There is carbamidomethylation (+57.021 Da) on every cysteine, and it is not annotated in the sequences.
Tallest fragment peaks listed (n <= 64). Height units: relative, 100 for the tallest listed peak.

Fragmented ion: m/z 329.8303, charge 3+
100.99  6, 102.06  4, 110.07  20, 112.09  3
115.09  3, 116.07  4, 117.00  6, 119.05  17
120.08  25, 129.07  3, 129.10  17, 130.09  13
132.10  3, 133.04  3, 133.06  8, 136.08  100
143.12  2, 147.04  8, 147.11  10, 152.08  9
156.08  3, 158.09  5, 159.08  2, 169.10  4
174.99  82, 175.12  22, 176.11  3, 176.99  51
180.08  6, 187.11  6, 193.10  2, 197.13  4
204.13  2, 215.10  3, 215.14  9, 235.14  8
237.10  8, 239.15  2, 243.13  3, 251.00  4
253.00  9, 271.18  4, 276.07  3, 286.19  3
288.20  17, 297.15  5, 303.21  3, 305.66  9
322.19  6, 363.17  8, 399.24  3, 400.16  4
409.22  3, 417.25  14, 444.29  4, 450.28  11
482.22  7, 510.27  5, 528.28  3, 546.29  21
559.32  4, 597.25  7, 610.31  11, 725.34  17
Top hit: YVDCFRK 0.99
Calculated mass: 986.4644 Da; Backbone bonds with an ion: 5 of 6; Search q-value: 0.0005; Stretches of unproven order: Y1-V2
Assigned peaks:
147.11: y1
303.21: y2
450.28: y3
610.31: y4
305.66: y4++
725.34: y5
363.17: y5++
129.10: y1-H2O
130.09: y1-NH3
286.19: y2-NH3
297.15: y4-NH3++
235.14: a2
112.09: Imm-R-NH3
120.08: Imm-F
133.04: Imm-C(cam)
136.08: Imm-Y

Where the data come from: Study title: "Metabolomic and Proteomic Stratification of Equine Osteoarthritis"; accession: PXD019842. Taxonomy: Equus caballus. Sample conditions: material: synovial fluid; extract: ProteoMiner depleted. Digestion of the proteins employed trypsin. Measurements were performed with Q Exactive as the instrument.